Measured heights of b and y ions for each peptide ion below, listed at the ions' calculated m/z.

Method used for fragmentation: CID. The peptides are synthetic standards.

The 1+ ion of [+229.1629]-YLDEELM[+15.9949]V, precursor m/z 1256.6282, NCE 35
393.234	5	b1
506.318	8	b2
621.345	50	b3
750.387	21	b4
751.318	1	y6
879.430	70	b5
992.514	100	b6
1139.549	56	b7

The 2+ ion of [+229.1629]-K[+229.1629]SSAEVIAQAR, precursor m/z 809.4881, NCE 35
246.156	2	y2
374.215	3	y3
445.252	8	y4
472.762	1	y9++
481.290	61	b5++
530.824	67	b6++
558.336	9	y5
587.428	100	b1
622.884	32	b8++
657.404	39	y6
674.460	9	b2
686.914	44	b9++
722.432	19	b10++
761.492	9	b3
786.447	9	y7
832.529	9	b4
857.484	9	y8
944.516	18	y9
961.572	48	b5
1031.548	60	y10
1060.640	29	b6
1173.724	27	b7
1244.761	17	b8
1372.820	12	b9
1443.857	23	b10

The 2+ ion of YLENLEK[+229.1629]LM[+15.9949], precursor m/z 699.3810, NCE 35
277.155	13	b2
279.137	25	y2
383.223	1	y4++
406.197	13	b3
439.765	3	y5++
496.786	6	y6++
520.240	13	b4
560.316	20	b7++
561.307	39	y7++
616.858	100	b8++
617.849	79	y8++
633.324	39	b5
636.395	72	y3
762.367	17	b6
765.438	98	y4
878.522	23	y5
992.565	34	y6
1119.625	47	b7
1121.607	18	y7
1232.709	32	b8
1234.691	5	y8

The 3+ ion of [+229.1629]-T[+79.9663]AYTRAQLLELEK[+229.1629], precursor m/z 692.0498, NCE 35
374.226	1	y4++
376.276	30	y1
411.184	13	b1
430.768	3	y5++
451.720	6	b5++
482.221	2	b2
487.239	8	b6++
505.318	31	y2
551.268	20	b7++
586.858	1	y8++
607.810	14	b8++
618.402	43	y3
645.285	13	b3
664.352	28	b9++
715.432	24	y10++
728.874	28	b10++
746.332	2	b4
747.445	32	y4
785.416	23	b11++
796.964	26	y11++
832.483	100	y12++
849.937	14	b12++
860.529	22	y5
902.433	58	b5
973.471	10	b6
1101.672	3	y7
1172.709	6	y8

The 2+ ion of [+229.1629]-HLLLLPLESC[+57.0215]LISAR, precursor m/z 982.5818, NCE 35
367.229	15	b1
480.313	22	b2
579.876	1	b8++
593.397	35	b3
706.481	54	b4
719.387	2	y6
806.419	10	y7
819.565	55	b5
916.618	1	b6
935.461	3	y8
1029.702	2	b7
1048.546	2	y9
1145.598	100	y10
1158.745	3	b8
1258.682	37	y11
1371.766	27	y12
1484.850	22	y13
1518.891	1	b11
1597.935	13	y14
1631.976	1	b12

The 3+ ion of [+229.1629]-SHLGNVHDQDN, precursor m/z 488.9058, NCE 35
227.634	7	b2++
248.088	6	y2
284.176	7	b3++
312.687	12	b4++
364.154	10	y6++
369.708	13	b5++
376.146	4	y3
419.243	9	b6++
449.686	1	y8++
454.261	48	b2
506.228	9	y9++
545.286	44	b8++
567.345	2	b3
609.315	35	b9++
628.232	4	y5
666.828	100	b10++
727.301	1	y6
738.410	1	b5
837.478	7	b6
841.344	2	y7
898.365	7	y8

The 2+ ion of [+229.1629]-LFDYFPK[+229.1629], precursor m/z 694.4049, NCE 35
343.254	13	b1
376.276	16	y1
473.328	71	y2
490.323	11	b2
523.281	1	y6++
605.350	100	b3
620.397	12	y3
768.413	20	b4
783.460	68	y4
898.487	14	y5
915.481	34	b5
1012.534	4	b6
1045.556	23	y6

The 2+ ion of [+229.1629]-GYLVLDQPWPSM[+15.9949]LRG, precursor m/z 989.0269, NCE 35
450.255	6	b2
563.339	12	b3
662.407	18	b4
676.345	6	y6
775.492	9	b5
890.518	100	b6
959.477	12	y8
1018.577	15	b7
1087.535	39	y9
1202.562	6	y10
1301.709	9	b9
1315.646	6	y11

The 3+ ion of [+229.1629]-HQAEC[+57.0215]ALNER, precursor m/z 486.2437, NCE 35
175.119	5	y1
184.118	2	b1++
248.147	49	b2++
266.148	1	y4++
283.666	56	b3++
301.666	1	y5++
304.162	6	y2
348.187	100	b4++
367.229	45	b1
381.682	26	y6++
418.204	79	y3
428.203	56	b5++
446.203	8	y7++
463.721	40	b6++
481.722	1	y8++
495.288	13	b2
520.263	8	b7++
531.289	53	y4
545.751	7	y9++
566.325	21	b3
577.285	8	b8++
602.326	52	y5
641.806	12	b9++
695.367	21	b4
762.356	54	y6
855.398	1	b5
891.399	20	y7
926.435	3	b6
962.436	4	y8